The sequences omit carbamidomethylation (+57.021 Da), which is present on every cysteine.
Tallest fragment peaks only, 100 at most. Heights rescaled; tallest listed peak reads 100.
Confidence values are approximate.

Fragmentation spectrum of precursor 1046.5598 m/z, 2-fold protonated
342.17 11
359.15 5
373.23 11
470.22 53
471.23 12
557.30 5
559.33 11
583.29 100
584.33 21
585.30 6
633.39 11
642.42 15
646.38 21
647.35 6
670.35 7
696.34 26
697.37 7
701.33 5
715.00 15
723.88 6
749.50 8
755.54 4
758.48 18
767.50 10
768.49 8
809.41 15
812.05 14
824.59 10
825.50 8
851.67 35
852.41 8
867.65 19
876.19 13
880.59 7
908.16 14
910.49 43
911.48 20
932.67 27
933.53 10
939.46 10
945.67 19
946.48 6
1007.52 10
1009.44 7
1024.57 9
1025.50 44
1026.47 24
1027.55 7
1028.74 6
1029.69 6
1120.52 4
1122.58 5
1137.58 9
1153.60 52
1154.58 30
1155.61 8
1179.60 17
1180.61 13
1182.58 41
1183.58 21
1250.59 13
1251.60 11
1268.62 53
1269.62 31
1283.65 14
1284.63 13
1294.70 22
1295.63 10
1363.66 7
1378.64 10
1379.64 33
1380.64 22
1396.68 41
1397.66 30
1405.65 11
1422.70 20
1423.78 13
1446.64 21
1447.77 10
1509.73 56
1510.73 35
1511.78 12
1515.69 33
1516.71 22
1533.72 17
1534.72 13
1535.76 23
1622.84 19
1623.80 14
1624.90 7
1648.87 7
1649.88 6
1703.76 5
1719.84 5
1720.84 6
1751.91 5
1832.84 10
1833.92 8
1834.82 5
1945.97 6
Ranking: {"[Delta:H(2)C(2)]-AMLQLLQDKDTYSWLLK": "90%"}
Precursor mass error: -1.1 ppm
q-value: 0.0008
Source protein: Interferon-induced GTP-binding protein Mx1 (MX1, P20591)
Protein's organism: Homo sapiens
Neutral mass: 2091.105 Da
Fragment matches: b5 (583.29), y12 (1509.73), b4 (470.22), y10 (1268.62), y9 (1153.60), y8 (1025.50), y7 (910.49), y11 (1396.68), b10 (1182.58), y12 isotope (1510.73), b13-H2O (1515.69), y11-NH3 (1379.64), y10 isotope (1269.62), y9 isotope (1154.58), y11 isotope (1397.66), y15++ (932.67), b6 (696.34), y8 isotope (1026.47), y11-NH3 isotope (1380.64), y5 (646.38), b10 isotope (1183.58), b12 (1446.64), b5 isotope (584.33), y7 isotope (911.48), y13 (1622.84), b13 (1533.72), b11++ (642.42), y6 (809.41), b11 (1283.65), y13 isotope (1623.80), y13++ (812.05), b13 isotope (1534.72), y14++ (876.19), b11 isotope (1284.63), y10-H2O (1250.59), b4 isotope (471.23), b3 (342.17), y4 (559.33), y3 (373.23), y11-H2O (1378.64), b15 (1832.84), b8 (939.46), b13++ (767.50), b12 isotope (1447.77), y8-H2O (1007.52), b15 isotope (1833.92), b6 isotope (697.37), b16 (1945.97), y5 isotope (647.35), b14 isotope (1720.84), b12++ (723.88), b14 (1719.84), y12++ (755.54)

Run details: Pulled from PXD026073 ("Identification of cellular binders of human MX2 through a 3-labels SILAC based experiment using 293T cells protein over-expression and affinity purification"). This one is from Homo sapiens. Conditions of this sample: strain: 293T; material: cell lysate; extract: streptavidin affinity purification. Digestion was done with trypsin. The mass spectrometer was LTQ Orbitrap Velos. Expect fragment mass errors of up to 0.5 m/z.